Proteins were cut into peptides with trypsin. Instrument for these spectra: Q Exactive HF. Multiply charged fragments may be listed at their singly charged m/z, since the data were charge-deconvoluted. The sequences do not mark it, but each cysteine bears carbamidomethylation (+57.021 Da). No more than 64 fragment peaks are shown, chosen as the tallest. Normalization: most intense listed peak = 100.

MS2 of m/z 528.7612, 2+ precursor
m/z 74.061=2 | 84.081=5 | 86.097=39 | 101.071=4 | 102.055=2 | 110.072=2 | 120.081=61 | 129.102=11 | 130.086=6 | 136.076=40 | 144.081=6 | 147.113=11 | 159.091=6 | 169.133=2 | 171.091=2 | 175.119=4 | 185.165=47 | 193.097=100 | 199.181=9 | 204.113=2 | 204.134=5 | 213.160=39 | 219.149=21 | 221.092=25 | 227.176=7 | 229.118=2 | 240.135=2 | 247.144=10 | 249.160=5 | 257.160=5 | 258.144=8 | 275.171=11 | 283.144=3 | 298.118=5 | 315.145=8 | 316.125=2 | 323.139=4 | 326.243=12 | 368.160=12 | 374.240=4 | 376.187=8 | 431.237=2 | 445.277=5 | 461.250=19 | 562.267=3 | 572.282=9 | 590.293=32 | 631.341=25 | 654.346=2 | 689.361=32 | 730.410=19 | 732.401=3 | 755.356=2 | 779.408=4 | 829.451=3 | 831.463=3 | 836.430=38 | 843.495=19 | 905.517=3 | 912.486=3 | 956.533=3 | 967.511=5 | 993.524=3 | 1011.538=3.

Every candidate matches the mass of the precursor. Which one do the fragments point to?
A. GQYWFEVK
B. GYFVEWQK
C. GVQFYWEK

(B)
Count of matched b and y ions: 1 for A, 8 for B and 1 for C.

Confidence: 0.99
Fragment annotation: 193.097 (a2) | 120.081 (imm F) | 136.076 (imm Y) | 836.430 (y6) | 590.293 (y4) | 689.361 (y5) | 221.092 (b2) | 219.149 (FV-28 internal) | 461.250 (y3) | 368.160 (b3) | 147.113 (y1) | 275.171 (y2) | 129.102 (y1-18) | 247.144 (FV internal) | 572.282 (y4-18) | 258.144 (y2-17) | 376.187 (FVE internal) | 315.145 (WQ internal) | 159.091 (imm W) | 130.086 (y1-17) | 84.081 (imm K-17) | 257.160 (y2-18) | 101.071 (imm Q) | 562.267 (FVEW internal) | 102.055 (imm E) | 229.118 (VE internal)